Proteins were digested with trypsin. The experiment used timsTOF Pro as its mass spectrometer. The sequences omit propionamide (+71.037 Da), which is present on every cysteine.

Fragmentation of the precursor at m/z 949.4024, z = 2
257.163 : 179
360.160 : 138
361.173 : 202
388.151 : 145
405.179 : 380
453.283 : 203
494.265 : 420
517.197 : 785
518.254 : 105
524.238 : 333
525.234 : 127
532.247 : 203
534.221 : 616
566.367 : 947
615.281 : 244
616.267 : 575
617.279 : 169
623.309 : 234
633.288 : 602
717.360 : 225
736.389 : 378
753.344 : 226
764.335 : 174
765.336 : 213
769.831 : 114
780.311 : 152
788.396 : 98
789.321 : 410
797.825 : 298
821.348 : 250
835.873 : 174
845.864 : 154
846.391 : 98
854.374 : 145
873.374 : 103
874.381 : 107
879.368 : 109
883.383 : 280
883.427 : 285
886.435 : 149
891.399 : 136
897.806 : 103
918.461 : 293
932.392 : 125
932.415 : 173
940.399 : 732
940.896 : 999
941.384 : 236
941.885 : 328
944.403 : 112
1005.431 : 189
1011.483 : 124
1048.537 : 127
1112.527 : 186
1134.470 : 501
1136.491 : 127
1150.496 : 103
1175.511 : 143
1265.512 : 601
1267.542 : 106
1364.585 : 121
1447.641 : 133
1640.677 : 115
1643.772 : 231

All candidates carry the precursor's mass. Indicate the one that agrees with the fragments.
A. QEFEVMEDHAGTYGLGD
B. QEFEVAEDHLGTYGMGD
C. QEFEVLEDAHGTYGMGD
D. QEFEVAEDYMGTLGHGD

The answer is A, QEFEVMEDHAGTYGLGD.

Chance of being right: 99%
Assignments:
* 361.173 = y4
* 524.238 = y5
* 753.344 = y8
* 1005.431 = y10
* 1134.470 = y11
* 1265.512 = y12
* 1364.585 = y13
* 1640.677 = y15
* 405.179 = b3
* 534.221 = b4
* 633.288 = b5
* 764.335 = b6
* 797.825 = b14(2+)
* 854.374 = b15(2+)
* 388.151 = b3-NH3
* 517.197 = b4-NH3
* 615.281 = b5-H2O
* 616.267 = b5-NH3
* 789.321 = b14-NH3(2+)
* 845.864 = b15-NH3(2+)
* 874.381 = b16-NH3(2+)
* 940.399 = p-H2O(2+)
* 940.896 = p-NH3(2+)
* 360.160 = internal EVM